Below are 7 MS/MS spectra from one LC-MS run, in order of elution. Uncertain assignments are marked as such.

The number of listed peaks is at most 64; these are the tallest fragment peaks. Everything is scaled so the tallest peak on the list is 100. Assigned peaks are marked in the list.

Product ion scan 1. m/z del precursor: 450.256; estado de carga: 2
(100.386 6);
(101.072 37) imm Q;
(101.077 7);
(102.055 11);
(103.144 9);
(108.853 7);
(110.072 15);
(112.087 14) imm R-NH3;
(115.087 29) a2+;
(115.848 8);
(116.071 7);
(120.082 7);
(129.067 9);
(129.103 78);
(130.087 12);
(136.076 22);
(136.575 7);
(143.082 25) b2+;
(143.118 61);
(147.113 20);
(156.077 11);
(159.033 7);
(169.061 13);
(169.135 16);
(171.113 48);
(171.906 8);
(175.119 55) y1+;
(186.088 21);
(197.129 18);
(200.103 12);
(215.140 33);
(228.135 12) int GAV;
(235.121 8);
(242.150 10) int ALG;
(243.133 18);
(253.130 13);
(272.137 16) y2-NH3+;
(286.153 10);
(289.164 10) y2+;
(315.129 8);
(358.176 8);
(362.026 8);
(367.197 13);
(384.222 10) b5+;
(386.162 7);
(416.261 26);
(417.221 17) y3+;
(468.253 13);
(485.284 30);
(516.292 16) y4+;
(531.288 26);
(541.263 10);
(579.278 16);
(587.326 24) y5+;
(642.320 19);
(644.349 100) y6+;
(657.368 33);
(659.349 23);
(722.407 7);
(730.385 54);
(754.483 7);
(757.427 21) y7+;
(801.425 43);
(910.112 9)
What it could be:
1) AALGAVQNR (prob. 0.98)

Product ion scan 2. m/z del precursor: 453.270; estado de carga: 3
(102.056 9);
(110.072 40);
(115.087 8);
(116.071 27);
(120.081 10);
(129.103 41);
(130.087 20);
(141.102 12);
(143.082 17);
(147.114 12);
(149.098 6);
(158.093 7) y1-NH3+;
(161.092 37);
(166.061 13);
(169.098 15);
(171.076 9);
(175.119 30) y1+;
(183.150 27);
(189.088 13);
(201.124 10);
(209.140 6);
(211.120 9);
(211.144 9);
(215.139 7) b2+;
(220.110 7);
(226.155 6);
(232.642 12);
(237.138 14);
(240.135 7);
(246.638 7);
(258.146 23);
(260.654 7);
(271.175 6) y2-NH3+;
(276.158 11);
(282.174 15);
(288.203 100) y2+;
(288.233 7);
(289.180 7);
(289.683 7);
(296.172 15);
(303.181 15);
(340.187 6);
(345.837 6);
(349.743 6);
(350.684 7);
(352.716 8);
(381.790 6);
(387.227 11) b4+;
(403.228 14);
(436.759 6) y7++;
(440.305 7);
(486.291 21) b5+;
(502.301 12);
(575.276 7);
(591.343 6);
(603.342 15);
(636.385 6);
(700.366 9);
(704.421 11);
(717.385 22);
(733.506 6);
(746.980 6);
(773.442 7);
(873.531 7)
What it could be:
1) TITAVTVNNRLR (prob. 0.90)

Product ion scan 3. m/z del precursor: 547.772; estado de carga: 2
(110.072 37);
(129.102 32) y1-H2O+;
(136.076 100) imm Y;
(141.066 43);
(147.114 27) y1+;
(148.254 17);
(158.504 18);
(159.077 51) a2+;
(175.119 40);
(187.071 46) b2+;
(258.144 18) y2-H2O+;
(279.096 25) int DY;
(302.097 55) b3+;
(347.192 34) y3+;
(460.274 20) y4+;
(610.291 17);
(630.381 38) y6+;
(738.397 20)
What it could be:
1) ADDYVALAEK (prob. 0.95)

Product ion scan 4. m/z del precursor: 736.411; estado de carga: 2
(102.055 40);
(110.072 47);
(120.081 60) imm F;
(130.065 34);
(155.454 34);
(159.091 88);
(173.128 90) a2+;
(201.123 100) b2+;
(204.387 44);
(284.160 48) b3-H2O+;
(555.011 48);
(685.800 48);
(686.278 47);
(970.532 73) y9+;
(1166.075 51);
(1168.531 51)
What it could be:
1) TVTVTPPNFPLTGK (prob. 0.60)
2) none of these (prob. 0.40)

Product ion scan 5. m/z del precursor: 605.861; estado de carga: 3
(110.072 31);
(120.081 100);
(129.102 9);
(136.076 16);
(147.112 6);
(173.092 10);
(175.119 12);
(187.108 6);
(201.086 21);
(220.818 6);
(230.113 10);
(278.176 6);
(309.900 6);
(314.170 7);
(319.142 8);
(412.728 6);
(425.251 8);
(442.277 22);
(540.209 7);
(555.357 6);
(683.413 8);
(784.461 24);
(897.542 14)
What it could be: no peptide assigned

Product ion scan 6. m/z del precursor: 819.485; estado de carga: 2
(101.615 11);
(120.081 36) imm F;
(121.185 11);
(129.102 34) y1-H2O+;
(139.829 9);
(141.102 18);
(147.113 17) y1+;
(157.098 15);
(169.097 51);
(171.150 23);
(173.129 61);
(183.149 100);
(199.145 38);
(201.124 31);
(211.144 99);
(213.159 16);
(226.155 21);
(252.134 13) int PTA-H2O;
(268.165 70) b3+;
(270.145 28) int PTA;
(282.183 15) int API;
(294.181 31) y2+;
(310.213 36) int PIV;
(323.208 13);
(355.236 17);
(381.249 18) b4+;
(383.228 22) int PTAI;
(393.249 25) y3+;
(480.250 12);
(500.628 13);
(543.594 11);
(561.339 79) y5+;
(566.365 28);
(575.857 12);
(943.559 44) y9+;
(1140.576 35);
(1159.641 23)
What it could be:
1) VAPIVTNPTAIPAVFK (prob. 0.90)

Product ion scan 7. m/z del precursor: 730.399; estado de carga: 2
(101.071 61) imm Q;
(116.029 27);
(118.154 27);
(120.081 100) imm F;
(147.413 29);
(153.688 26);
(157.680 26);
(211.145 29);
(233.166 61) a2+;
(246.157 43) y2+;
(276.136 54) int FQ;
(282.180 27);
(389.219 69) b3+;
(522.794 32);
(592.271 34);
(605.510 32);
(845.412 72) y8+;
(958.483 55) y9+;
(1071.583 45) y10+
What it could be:
1) LFQLLDGQLGEAR (prob. 0.90)

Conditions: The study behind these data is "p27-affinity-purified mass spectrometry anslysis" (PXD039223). Flag-tagged p27 was expressed in HEK293T cells and immunoprecipitated with anti-Flag antibody to identify p27 post-translational modification sites by mass spectrometry. An IgG immunoprecipitation serves as control. Conditions of this sample: organism: Homo sapiens; strain: HEK293T; material: cells; genotype: overexpression of Flag-tagged p27 (CDKN1B); treatment: anti-Flag (p27) immunoprecipitation; extract: immunoprecipitate. Enzyme used for proteolysis: trypsin. Note that the data were acquired on Q Exactive HF with HCD fragmentation.